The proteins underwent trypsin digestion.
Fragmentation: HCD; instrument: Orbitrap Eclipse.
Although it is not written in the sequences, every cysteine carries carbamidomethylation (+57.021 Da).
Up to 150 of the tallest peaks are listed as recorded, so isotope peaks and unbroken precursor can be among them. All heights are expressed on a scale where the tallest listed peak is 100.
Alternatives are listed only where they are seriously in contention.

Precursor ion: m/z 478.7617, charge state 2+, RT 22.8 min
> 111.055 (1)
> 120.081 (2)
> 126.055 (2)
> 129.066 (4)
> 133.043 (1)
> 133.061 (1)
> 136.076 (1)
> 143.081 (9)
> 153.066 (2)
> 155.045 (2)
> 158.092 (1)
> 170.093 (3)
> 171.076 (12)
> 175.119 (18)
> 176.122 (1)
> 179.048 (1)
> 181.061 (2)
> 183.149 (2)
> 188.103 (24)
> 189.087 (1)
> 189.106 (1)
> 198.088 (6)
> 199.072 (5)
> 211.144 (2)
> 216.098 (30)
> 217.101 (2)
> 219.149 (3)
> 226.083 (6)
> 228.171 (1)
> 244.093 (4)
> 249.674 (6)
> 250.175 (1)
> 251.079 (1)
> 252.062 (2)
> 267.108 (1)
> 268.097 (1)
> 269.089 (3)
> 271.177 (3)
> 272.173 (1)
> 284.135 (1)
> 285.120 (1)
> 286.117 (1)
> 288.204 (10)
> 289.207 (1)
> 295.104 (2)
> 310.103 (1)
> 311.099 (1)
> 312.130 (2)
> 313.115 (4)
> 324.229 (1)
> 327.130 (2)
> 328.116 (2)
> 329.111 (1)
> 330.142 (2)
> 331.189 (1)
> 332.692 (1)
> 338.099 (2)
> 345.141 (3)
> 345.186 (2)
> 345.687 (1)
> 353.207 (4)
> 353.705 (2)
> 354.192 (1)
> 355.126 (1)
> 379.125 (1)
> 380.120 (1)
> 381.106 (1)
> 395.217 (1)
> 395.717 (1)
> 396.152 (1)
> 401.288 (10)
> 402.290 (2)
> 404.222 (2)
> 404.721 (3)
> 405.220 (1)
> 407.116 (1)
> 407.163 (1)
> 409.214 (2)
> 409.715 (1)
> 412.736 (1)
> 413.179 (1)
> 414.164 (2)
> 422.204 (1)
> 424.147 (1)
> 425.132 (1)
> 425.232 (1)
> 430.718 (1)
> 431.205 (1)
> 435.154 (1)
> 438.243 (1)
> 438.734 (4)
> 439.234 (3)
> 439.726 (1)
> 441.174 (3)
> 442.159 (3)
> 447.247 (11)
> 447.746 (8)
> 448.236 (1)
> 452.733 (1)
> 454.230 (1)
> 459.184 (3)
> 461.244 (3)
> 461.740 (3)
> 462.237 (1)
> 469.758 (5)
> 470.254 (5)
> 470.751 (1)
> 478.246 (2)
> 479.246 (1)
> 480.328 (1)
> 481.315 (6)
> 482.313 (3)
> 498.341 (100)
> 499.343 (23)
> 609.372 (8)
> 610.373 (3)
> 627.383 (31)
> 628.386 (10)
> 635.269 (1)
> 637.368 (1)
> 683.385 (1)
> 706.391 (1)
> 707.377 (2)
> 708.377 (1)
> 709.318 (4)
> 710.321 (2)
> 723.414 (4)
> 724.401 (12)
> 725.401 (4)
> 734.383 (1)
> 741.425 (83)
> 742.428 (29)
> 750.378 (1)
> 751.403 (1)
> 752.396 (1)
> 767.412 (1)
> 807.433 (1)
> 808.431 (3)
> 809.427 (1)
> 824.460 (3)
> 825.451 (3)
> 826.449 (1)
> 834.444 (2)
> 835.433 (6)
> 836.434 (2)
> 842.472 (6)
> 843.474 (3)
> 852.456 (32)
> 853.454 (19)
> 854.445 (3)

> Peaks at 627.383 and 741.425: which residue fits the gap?
They sit 114.042 apart, and that matches asparagine (N) (residue mass 114.043).

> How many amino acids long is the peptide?
Peptide length = 8 residues.

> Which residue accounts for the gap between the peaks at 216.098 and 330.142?
The two peaks differ by 114.044; this matches asparagine (N), residue mass 114.043.

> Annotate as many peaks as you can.
  158.09 y1-17
  175.12 y1
  176.12 y1 iso1
  183.15 internal PI-28
  188.10 a2
  189.11 a2 iso1
  198.09 b2-18
  199.07 b2-17
  211.14 internal PI
  216.10 b2
  217.10 b2 iso1
  226.08 internal NE-18
  244.09 internal NE
  249.67 y4^2
  250.18 y4^2 iso1
  271.18 y2-17
  288.20 y2
  289.21 y2 iso1
  312.13 b3-18
  313.12 b3-17
  324.23 internal PIL
  327.13 internal TNE-18
  330.14 b3
  345.14 internal TNE
  401.29 y3
  402.29 y3 iso1
  412.74 y7-18^2
  441.17 b4-18
  442.16 b4-17
  454.23 internal NEPI
  459.18 b4
  469.76 parent-18^2
  470.25 parent-17^2
  470.75 parent-17^2 iso1
  480.33 y4-18
  481.32 y4-17
  498.34 y4
  499.34 y4 iso1
  609.37 y5-18
  610.37 y5-18 iso1
  627.38 y5
  628.39 y5 iso1
  723.41 y6-18
  724.40 y6-17
  725.40 y6-17 iso1
  741.43 y6
  742.43 y6 iso1
  824.46 y7-18
  825.45 y7-17
  826.45 y7-17 iso1
  842.47 y7
  843.47 y7 iso1

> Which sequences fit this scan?
NTNEPILR, probability 99%

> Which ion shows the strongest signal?
The annotation at m/z 498.341 is y4, which stands for the last 4 residues (PILR), charge 1+.

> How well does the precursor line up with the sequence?
Computed m/z 478.7616, giving +0.2 ppm error.